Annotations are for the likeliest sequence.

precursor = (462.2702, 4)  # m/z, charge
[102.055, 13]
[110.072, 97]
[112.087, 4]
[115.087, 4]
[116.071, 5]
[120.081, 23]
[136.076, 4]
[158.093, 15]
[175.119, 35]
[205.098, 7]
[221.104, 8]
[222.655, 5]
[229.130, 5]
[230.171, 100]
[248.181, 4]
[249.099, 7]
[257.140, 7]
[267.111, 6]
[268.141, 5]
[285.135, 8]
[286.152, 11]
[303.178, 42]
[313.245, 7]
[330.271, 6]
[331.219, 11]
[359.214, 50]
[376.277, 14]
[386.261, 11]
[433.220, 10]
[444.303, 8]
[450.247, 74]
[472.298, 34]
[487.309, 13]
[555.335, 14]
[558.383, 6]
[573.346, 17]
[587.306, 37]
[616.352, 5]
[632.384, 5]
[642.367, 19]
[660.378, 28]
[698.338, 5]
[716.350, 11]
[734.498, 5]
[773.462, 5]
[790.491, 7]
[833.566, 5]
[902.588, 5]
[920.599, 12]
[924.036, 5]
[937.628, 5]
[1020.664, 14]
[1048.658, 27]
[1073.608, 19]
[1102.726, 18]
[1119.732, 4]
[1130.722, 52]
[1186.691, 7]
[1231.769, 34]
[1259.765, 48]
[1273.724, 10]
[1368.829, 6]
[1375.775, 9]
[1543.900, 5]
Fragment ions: intact tag = 230.171 | imm H = 110.072 | y4 = 450.247 | b6 = 1130.722 | b1 = 359.214 | b7 = 1259.765 | y3 = 303.178 | y5 = 587.306 | y1 = 175.119 | a7 = 1231.769 | b2 = 472.298 | b4 = 660.378 | imm F = 120.081 | b4-H2O = 642.367 | y7 = 1073.608 | a6 = 1102.726 | b3 = 573.346 | y1-NH3 = 158.093 | b3-H2O = 555.335 | int. K(tmt)E = 487.309 | imm E = 102.055 | y6 = 716.350 | y3-NH3 = 286.152 | a1 = 331.219 | y4-NH3 = 433.220 | y9 = 1273.724 | int. HF = 285.135 | a2 = 444.303 | y8 = 1186.691 | int. HF-CO = 257.140 | int. EH-H2O = 249.099 | int. FG = 205.098 | int. EH = 267.111 | int. SLK(tmt) = 558.383 | a4 = 632.384 | b9 = 1543.900 | y6-H2O = 698.338 | y2-NH3 = 229.130 | b5 = 773.462 | imm R-NH3 = 112.087
ID: (tmt)-EITSLK(tmt)EHFGAR 99%
Modifications: a TMT 6/10/11-plex tag on the N-terminus and a TMT 6/10/11-plex tag on K6 | Molecular formula: C77[13C]8H138N20[15N]2O23 | Monoisotopic mass: 1845.0514 Da | Matched intensity: 84% | Bonds covered: 10 of 11 | From protein: CAP-Gly domain-containing linker protein 1 (CLIP1, P30622) | Residues: 569-580 | Species: Homo sapiens | Observed mass: 1845.052 Da

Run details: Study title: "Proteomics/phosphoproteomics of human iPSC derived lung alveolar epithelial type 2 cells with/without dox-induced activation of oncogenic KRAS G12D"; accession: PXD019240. The sample comes from Homo sapiens. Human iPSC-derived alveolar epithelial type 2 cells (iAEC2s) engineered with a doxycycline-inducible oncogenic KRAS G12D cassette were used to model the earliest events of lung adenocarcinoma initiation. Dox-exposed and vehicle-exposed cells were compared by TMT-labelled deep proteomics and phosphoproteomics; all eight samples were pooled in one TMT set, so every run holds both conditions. Sample conditions: strain: iPSC line with NKX2-1 GFP and SFTPC tdTomato reporters; material: iPSC-derived alveolar epithelial type 2 cells; genotype: doxycycline-inducible KRAS G12D in AAVS1; extract: whole proteome; tmt mix: doxycycline vs vehicle. The protease used was trypsin. Instrument: Q Exactive HF-X. Note that fragments of known charge are reported as if singly charged.